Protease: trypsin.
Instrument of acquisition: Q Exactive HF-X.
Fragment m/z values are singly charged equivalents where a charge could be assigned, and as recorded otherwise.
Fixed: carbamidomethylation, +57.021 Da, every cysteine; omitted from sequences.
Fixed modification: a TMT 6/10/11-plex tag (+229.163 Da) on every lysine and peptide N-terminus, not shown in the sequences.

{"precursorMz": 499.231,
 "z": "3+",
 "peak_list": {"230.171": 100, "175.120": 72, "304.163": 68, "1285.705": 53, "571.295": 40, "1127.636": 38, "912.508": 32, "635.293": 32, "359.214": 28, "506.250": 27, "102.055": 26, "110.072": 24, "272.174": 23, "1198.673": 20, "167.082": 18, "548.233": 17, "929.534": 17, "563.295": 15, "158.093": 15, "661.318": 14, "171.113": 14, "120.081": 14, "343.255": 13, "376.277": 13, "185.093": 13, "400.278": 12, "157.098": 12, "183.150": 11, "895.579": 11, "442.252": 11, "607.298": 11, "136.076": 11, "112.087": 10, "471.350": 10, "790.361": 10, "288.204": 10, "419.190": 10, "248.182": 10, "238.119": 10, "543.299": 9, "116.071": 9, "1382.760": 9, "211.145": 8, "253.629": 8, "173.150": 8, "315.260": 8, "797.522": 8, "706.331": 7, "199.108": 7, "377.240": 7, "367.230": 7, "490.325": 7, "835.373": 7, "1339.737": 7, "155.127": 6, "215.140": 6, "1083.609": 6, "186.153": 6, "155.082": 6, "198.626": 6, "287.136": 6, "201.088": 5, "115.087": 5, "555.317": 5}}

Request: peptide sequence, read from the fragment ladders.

The precursor appears at m/z 499.231 with charge 3+; its neutral mass is 1494.671 Da.

We read the y series from the C-terminus, starting from water plus a proton (19.018):
y1 175.120: +156.102 = R
y2 304.163: +129.043 = E
y3 419.190: +115.027 = D
y4 548.233: +129.043 = E
y5 661.318: +113.085 = L/I
y6 790.361: +129.043 = E
Final y -> MH+: 705.32 = an unread stretch

Series: b; read from: N-terminus; start: a proton (1.007):
b1 359.214: +358.207 = E with the terminal +229.16
b2 506.250: +147.036 = M(+15.99)
b3 635.293: +129.043 = E
b4 706.331: +71.038 = A
b5 835.373: +129.042 = E

The match is the peptide EM[Oxidation]EAELEDER. Its calculated mass is 1494.671 Da. Caveat: nothing in these steps tells L from I.

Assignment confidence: very strong, 99%
Annotated peaks: 102.055 -> immonium E, 112.087 -> immonium R-NH3, 158.093 -> y1-NH3, 175.120 -> y1, 230.171 -> intact tag, 287.136 -> y2-NH3, 304.163 -> y2, 359.214 -> b1, 419.190 -> y3, 442.252 -> b2-CH4SO, 506.250 -> b2, 548.233 -> y4, 571.295 -> b3-CH4SO, 607.298 -> a3, 635.293 -> b3, 661.318 -> y5, 706.331 -> b4, 790.361 -> y6, 835.373 -> b5